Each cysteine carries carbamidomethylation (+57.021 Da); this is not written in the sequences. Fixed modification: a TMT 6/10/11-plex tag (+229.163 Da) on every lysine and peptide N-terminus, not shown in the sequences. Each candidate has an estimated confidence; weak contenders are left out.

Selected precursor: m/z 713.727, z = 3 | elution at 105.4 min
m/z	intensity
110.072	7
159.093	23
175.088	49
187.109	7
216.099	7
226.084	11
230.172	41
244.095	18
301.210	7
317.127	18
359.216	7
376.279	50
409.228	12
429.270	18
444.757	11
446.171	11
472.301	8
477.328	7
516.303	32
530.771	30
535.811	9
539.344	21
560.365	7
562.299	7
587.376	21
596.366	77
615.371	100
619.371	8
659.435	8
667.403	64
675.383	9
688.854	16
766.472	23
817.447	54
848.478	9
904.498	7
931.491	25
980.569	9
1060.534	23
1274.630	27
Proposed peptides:
  AQSVW(ox)NEVDVVAGYK [90%]
Formula: C91[13C]8H153N21[15N]2O29; Backbone bonds with an ion: 14 of 14; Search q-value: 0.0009; Protein match: Precorrin-3B C17-methyltransferase (Dhaf_1300, B8G238); Protein positions: 30-44; Taxon: Desulfitobacterium hafniense; Observed mass: 2138.159 Da; Stretches of unproven order: none
Fragment matches: b4+ = 615.371, y3+ = 596.366, y4+ = 667.403, b5+ = 817.447, y1+ = 376.279, whole tag = 230.172, b3+ = 516.303, b9+ = 1274.630, b6+ = 931.491, y5+ = 766.472, b7+ = 1060.534, imm(W) = 159.093, y2+ = 539.344, a4+ = 587.376, b2+ = 429.270, internal-W(ox)N = 317.127, internal-NE = 244.095, internal-NE-H2O = 226.084, internal-W(ox)NE = 446.171, y7+ = 980.569, b1+ = 301.210, internal-QS = 216.099, internal-SV = 187.109

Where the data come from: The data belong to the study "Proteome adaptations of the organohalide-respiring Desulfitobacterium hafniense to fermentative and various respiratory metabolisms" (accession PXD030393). The sample under study is from Desulfitobacterium hafniense DCB-2. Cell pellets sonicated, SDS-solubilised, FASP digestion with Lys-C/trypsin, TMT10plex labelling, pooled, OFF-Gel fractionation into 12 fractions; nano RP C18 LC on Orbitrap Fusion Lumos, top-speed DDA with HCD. Sample details: strain: DCB-2; material: cells; extract: OFF-Gel peptide fraction; fraction: 02. The protein sample was treated with trypsin for digestion. Fragment spectra were generated by HCD and measured on Orbitrap Fusion Lumos.